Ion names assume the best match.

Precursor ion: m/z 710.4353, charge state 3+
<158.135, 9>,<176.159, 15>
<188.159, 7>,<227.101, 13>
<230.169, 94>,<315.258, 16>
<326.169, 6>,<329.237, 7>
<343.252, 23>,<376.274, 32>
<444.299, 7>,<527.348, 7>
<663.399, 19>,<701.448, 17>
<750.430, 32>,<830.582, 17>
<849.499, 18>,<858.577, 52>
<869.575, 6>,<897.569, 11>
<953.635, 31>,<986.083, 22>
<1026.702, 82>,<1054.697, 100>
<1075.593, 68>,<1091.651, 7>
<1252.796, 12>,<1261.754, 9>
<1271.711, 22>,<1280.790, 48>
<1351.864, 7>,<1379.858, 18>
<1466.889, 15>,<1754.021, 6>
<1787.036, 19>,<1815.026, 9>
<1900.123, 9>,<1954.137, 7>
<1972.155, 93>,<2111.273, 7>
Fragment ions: y1+ (376.274), y3+ (663.399), y4+ (750.430), y5+ (849.499), y7+ (1075.593), y9+ (1271.711), y12+ (1787.036), b1+ (343.252), b2+ (444.299), b4+ (858.577), b6+ (1054.697), b8+ (1280.790), b9+ (1379.858), b10+ (1466.889), b12+ (1754.021), a1+ (315.258), a4+ (830.582), a6+ (1026.702), a8+ (1252.796), a9+ (1351.864), PE internal (227.101), VPE internal (326.169), tag ion (230.169)
Ranked matches:
#1 (tmt)-ITGK(tmt)PVPEVSWTK(tmt) 0.99
Modifications: a TMT 6/10/11-plex tag on the N-terminus, a TMT 6/10/11-plex tag on K4 and a TMT 6/10/11-plex tag on K13
Formula: C91[13C]12H168N19[15N]3O25
Calculated monoisotopic mass: 2128.2865 Da
Precursor error: -1.1 ppm
Explained intensity: 73%
Bond coverage: 8 of 12
Taxon: Nematostella vectensis
Neutral mass: 2128.284 Da

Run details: Sample source (organism): Nematostella vectensis. Recorded for this sample: material: decellularized mesoglea (extracellular matrix). The peptides result from digestion with trypsin. Instrument = Q Exactive.